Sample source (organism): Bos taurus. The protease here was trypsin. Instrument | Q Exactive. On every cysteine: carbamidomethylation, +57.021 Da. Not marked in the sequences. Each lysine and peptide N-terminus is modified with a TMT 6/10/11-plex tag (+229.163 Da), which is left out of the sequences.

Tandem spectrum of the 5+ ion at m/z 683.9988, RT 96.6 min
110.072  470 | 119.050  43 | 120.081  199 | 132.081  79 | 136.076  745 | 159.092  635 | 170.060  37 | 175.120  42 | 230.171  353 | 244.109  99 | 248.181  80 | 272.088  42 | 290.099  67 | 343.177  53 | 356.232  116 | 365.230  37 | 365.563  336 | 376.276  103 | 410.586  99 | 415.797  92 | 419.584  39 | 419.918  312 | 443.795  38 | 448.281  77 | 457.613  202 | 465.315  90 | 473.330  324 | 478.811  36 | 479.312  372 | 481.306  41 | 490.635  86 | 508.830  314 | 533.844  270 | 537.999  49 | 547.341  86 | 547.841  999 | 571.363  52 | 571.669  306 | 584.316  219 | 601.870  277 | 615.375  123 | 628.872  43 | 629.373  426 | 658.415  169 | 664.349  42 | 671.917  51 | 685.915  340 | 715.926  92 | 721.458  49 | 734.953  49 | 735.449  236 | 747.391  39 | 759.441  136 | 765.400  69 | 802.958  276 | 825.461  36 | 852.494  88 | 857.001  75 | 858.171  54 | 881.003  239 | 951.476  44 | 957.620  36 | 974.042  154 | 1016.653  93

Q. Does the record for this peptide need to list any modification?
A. None.

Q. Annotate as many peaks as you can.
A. immonium H at 110.072, immonium Y at 136.076, immonium W at 159.092, whole tag at 230.171, int(WG) at 244.109, int(SSD-18) at 272.088, int(SSD) at 290.099, int(VWG) at 343.177, b6^3 at 365.563, y1 at 376.276, y3^2 at 415.797, b7^3 at 419.918, b4^2 at 443.795, b8^3 at 457.613, y2 at 473.330, b5^2 at 479.312, b9^3 at 490.635, y5^2 at 508.830, b6^2 at 547.841, b11^3 at 571.669, y6^2 at 601.870, b7^2 at 629.373, y7^2 at 658.415, b8^2 at 685.915, y8^2 at 715.926, b9^2 at 735.449, y9^2 at 759.441, y10^2 at 802.958, y11^2 at 852.494, b11^2 at 857.001, y12^2 at 881.003, b5 at 957.620, y13^2 at 974.042, y5 at 1016.653

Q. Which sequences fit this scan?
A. LKEGAHYLVWGVSSDLWGEKPK
Conf.: 0.99

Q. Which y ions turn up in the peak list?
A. y1, y2, y3, y5, y6, y7, y8, y9, y10, y11, y12 and y13.